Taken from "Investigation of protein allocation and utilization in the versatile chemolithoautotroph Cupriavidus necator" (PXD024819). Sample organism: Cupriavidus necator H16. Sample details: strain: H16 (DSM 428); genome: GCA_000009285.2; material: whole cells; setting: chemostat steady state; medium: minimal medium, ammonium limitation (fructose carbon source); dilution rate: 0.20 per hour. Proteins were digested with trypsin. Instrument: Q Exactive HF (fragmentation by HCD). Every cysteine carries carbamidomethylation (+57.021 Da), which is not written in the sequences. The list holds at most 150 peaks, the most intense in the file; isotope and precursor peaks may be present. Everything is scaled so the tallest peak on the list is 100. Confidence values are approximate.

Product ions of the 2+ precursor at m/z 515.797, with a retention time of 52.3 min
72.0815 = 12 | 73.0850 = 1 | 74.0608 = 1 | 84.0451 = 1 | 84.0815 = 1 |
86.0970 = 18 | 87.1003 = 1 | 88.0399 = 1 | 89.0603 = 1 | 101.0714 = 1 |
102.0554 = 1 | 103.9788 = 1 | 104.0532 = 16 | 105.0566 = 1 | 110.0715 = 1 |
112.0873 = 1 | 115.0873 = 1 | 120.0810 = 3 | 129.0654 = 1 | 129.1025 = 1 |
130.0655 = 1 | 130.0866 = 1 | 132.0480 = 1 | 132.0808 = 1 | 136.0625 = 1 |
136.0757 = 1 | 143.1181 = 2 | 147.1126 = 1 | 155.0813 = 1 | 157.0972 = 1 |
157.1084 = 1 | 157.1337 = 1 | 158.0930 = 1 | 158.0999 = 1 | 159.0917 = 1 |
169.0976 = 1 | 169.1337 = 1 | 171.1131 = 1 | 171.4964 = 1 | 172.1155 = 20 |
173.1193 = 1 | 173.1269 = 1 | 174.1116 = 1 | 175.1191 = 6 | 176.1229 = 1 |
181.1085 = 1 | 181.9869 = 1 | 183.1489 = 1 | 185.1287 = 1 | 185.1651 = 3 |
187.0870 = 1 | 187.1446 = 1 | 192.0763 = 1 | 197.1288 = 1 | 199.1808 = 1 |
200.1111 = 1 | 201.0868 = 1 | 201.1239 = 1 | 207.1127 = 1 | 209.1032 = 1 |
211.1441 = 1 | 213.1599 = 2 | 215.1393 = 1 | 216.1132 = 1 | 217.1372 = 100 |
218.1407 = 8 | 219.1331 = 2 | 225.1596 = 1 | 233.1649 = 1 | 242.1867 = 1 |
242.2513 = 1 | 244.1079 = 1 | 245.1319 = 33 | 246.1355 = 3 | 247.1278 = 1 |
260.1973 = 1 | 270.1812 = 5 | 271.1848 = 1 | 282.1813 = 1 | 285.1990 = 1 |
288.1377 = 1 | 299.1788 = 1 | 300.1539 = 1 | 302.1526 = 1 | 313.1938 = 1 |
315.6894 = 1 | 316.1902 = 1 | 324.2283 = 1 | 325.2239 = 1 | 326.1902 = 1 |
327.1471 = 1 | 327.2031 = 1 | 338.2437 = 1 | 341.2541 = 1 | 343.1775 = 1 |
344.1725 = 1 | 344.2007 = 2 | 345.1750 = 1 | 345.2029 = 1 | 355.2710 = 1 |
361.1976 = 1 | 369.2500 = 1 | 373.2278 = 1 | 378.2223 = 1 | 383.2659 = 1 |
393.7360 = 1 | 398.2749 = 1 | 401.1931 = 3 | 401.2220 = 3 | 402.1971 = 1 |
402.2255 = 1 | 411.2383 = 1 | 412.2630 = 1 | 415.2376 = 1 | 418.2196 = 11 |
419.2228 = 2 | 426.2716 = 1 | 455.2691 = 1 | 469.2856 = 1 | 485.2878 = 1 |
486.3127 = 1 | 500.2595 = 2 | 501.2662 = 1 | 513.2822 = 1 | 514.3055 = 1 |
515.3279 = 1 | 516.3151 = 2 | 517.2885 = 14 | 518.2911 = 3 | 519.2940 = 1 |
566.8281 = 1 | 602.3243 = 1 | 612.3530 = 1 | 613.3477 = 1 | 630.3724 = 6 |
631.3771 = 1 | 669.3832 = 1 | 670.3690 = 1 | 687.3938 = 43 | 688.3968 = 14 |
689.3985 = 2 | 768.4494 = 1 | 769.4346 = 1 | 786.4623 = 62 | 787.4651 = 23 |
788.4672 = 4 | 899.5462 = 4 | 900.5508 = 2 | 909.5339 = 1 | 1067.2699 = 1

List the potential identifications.
MIVGLVGWR
Chance of being right: 99%

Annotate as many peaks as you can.
m/z 72.0815: V immonium
m/z 73.0850: V immonium isotope
m/z 86.0970: L/I immonium
m/z 87.1003: L/I immonium isotope
m/z 104.0532: M immonium
m/z 105.0566: M immonium isotope
m/z 112.0873: R-NH3 immonium
m/z 129.1025: internal VG-CO
m/z 143.1181: internal GL-CO
m/z 157.0972: internal VG
m/z 157.1084: y1-H2O
m/z 158.0930: y1-NH3
m/z 159.0917: W immonium
m/z 171.1131: internal GL
m/z 175.1191: y1
m/z 176.1229: y1 isotope
m/z 185.1651: internal IV-CO
m/z 213.1599: internal IV
m/z 216.1132: internal GW-CO
m/z 217.1372: a2
m/z 218.1407: a2 isotope
m/z 244.1079: internal GW
m/z 245.1319: b2
m/z 246.1355: b2 isotope
m/z 270.1812: internal IVG
m/z 271.1848: internal IVG isotope
m/z 315.6894: y5++
m/z 316.1902: y5++ isotope
m/z 326.1902: b3-H2O
m/z 327.2031: internal GLVG
m/z 343.1775: internal VGW
m/z 344.1725: y2-NH3
m/z 344.2007: b3
m/z 345.1750: y2-NH3 isotope
m/z 345.2029: b3 isotope
m/z 361.1976: y2
m/z 369.2500: internal VGLV
m/z 373.2278: a4
m/z 383.2659: internal IVGL
m/z 393.7360: y7++
m/z 401.1931: y3-NH3
m/z 401.2220: b4
m/z 402.1971: y3-NH3 isotope
m/z 402.2255: b4 isotope
m/z 418.2196: y3
m/z 419.2228: y3 isotope
m/z 500.2595: y4-NH3
m/z 501.2662: y4-NH3 isotope
m/z 613.3477: y5-NH3
m/z 630.3724: y5
m/z 631.3771: y5 isotope
m/z 670.3690: y6-NH3
m/z 687.3938: y6
m/z 688.3968: y6 isotope
m/z 689.3985: y6 2nd isotope
m/z 769.4346: y7-NH3
m/z 786.4623: y7
m/z 787.4651: y7 isotope
m/z 788.4672: y7 2nd isotope
m/z 899.5462: y8
m/z 900.5508: y8 isotope

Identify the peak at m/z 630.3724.
Peak m/z 630.3724 -> y5: the last 5 residues (LVGWR), charge 1+.

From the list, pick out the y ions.
y1, y2, y3, y5, y6, y7 and y8.

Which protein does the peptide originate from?
Aspartate-semialdehyde dehydrogenase (asd, Q0K8H1), residues 1 to 9.

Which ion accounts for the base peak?
You are looking at a2 at m/z 217.1372, which corresponds to the first 2 residues (MI), charge 1+, minus CO.